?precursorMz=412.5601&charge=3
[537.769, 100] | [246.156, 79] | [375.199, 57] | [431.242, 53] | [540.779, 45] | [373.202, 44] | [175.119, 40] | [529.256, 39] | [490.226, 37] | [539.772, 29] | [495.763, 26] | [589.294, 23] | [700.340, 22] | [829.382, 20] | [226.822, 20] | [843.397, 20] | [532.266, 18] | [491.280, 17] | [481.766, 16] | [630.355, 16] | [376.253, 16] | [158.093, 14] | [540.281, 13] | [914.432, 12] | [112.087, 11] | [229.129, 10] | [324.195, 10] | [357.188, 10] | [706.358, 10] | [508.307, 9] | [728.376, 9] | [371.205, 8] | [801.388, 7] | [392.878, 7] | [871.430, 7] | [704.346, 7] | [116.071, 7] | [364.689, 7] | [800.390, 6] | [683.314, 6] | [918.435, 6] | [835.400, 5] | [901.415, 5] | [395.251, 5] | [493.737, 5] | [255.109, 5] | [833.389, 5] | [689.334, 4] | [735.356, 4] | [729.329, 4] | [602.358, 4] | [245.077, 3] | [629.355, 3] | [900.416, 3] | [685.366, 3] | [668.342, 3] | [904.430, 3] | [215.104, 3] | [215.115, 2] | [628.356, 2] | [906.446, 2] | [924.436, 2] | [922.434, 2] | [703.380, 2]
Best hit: (+304.21)-ADRVDEAR - 99%
Molecular formula: C44[13C]7H87N15[15N]2O18 | Mass error: -0.5 ppm | Matched intensity: 52% | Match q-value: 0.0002 | Stretches of unproven order: none
Matched peaks: [(175.119, "y1"), (246.156, "y2"), (375.199, "y3"), (490.226, "y4"), (589.294, "y5"), (373.202, "y6^2"), (376.253, "b1"), (491.280, "b2"), (324.195, "b3^2"), (431.242, "b5^2"), (495.763, "b6^2"), (158.093, "y1-NH3"), (229.129, "y2-NH3"), (357.188, "y3-H2O"), (728.376, "y6-NH3"), (364.689, "y6-NH3^2"), (843.397, "y7-NH3"), (630.355, "b3-NH3"), (215.104, "VD internal"), (245.077, "DE internal"), (371.205, "DRV internal"), (112.087, "Imm-R-NH3")]

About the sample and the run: Protease: trypsin. Acquisition was done on Orbitrap Fusion Lumos.